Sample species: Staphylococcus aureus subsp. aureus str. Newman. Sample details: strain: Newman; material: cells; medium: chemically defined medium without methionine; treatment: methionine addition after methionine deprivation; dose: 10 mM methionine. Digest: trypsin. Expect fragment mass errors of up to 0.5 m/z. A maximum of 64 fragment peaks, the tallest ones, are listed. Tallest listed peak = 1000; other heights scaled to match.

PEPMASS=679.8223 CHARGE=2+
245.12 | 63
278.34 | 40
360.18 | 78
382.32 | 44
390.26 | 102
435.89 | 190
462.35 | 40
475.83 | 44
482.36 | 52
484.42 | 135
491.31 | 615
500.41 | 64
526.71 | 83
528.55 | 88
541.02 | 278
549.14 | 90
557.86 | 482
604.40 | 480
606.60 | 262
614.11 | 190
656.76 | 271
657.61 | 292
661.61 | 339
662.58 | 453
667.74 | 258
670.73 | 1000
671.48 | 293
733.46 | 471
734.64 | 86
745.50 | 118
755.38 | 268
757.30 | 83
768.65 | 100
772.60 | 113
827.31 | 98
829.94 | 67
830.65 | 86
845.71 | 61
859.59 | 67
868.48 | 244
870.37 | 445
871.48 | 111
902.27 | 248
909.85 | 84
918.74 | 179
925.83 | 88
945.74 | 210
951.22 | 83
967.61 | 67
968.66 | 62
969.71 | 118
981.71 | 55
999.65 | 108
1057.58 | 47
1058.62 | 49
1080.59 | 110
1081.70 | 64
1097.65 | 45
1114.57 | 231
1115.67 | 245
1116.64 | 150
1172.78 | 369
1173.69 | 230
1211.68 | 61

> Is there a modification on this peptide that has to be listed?
No, none to report.

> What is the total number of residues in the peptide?
The peptide is 11 residues long.

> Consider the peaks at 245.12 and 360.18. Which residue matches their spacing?
A gap of 115.06 fits aspartate (D), residue mass 115.03.

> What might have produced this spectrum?
MLDEHEITSQR [confident, 99%]

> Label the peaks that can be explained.
y(3) at 390.26 | y(4) at 491.31 | y(5) at 604.40 | y(6) at 733.46 | y(7) at 870.37 | y(7)²⁺ at 435.89 | y(8) at 999.65 | y(8)²⁺ at 500.41 | y(9) at 1114.57 | y(9)²⁺ at 557.86 | b(2) at 245.12 | b(3) at 360.18 | b(6) at 755.38 | b(7) at 868.48 | y(9)-NH3 at 1097.65 | precursor-H2O²⁺ at 670.73 | y(6) iso1 at 734.64 | y(7) iso1 at 871.48

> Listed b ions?
b2, b3, b6 and b7.

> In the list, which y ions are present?
y3, y4, y5, y6, y7, y8 and y9.

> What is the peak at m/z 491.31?
mz=491.31; ion=y(4); description=the last 4 residues (TSQR), charge 1+